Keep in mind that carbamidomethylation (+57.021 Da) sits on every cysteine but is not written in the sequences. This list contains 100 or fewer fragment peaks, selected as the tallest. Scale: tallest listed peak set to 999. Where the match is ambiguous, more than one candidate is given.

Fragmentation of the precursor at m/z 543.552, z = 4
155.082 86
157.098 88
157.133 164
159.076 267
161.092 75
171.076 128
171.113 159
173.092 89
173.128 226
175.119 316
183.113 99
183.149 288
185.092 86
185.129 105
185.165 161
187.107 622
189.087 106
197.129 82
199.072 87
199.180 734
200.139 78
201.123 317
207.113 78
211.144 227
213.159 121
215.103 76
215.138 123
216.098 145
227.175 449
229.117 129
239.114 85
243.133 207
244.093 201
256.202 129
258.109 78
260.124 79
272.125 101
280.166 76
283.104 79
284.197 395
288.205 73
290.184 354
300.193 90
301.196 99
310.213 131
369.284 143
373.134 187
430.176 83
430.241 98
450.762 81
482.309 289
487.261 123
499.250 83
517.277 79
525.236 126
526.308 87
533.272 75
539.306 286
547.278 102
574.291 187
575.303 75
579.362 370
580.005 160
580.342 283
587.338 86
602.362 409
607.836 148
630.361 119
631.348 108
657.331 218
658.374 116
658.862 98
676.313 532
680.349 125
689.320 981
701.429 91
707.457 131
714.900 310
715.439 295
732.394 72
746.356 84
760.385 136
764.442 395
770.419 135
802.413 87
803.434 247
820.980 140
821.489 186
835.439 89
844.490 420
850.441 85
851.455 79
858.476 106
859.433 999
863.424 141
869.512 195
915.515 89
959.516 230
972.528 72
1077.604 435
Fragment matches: 159.076: b2 | 175.119: y1 | 260.124: b3 | 272.125: internal-SSP | 290.184: y5++ | 310.213: internal-PLV | 482.309: y4 | 499.250: internal-PSADK | 539.306: y10++ | 579.362: y5 | 580.005: y16+++ | 580.342: y16+++ 13C | 607.836: y11++ | 707.457: y6 | 714.900: y13++ | 764.442: y14++ | 820.980: y15++ | 869.512: y16++ | 1077.604: y10
Plausible peptides: {"SATSSPLVITHPSADKPPLPR": "99%"}
Chemical formula: C96H159N27O30 | Calculated monoisotopic mass: 2170.1746 Da | Explained intensity: 24% | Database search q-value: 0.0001 | Protein: BTB/POZ domain-containing protein At5g67385 (LOC104231149, A0A1U7X7E5) | Order not shown by the fragments: S1-A2, I9-T10, P12-D15, P18-P20

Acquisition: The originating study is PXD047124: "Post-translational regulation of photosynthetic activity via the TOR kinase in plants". Organism: Nicotiana benthamiana. Conditions of this sample: material: leaf; treatment: biotin labelling; extract: streptavidin enrichment of biotinylated proteins. Digestion was done with trypsin. Recorded with HCD fragmentation (instrument: Q Exactive).